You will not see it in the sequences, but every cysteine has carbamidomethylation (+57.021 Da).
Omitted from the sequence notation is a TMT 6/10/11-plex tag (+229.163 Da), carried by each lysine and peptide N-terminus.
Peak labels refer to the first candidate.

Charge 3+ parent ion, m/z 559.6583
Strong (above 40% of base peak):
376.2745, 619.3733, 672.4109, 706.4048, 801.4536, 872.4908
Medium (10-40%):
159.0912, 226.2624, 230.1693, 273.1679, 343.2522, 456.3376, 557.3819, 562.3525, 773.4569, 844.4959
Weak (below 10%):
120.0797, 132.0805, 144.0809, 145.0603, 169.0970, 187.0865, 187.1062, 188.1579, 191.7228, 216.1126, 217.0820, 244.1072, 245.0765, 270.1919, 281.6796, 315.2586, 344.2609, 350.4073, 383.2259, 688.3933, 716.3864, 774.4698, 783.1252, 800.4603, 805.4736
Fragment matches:
m/z 376.2745: y1
m/z 562.3525: y2
m/z 281.6796: y2^2
m/z 619.3733: y3
m/z 706.4048: y4
m/z 805.4736: y5
m/z 343.2522: b1
m/z 456.3376: b2
m/z 557.3819: b3
m/z 672.4109: b4
m/z 801.4536: b5
m/z 872.4908: b6
m/z 273.1679: y2-NH3^2
m/z 688.3933: y4-H2O
m/z 315.2586: a1
m/z 773.4569: a5
m/z 844.4959: a6
m/z 145.0603: internal-SG
m/z 169.0970: internal-VS-H2O
m/z 187.1062: internal-VS
m/z 216.1126: internal-GW-CO
m/z 217.0820: internal-TD
m/z 244.1072: internal-GW
m/z 245.0765: internal-DE
m/z 159.0912: imm W
m/z 230.1693: tag ion
Rank 1: ILTDEAVSGWK
How sure: 99%
Elemental formula: C71[13C]8H127N15[15N]2O22
Precursor mass error: -1.2 ppm
Share of listed intensity explained: 91%
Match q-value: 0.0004
Taxon: Homo sapiens
Order not shown by the fragments: none

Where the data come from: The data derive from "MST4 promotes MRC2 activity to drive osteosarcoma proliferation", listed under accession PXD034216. The biological material was derived from Homo sapiens. Sample details: strain: SaOS-2; material: osteosarcoma cells; tmt mix: MST4 overexpression and empty vector control, three replicates each. Enzyme used for proteolysis: trypsin. Which instrument and fragmentation? Orbitrap Fusion and HCD.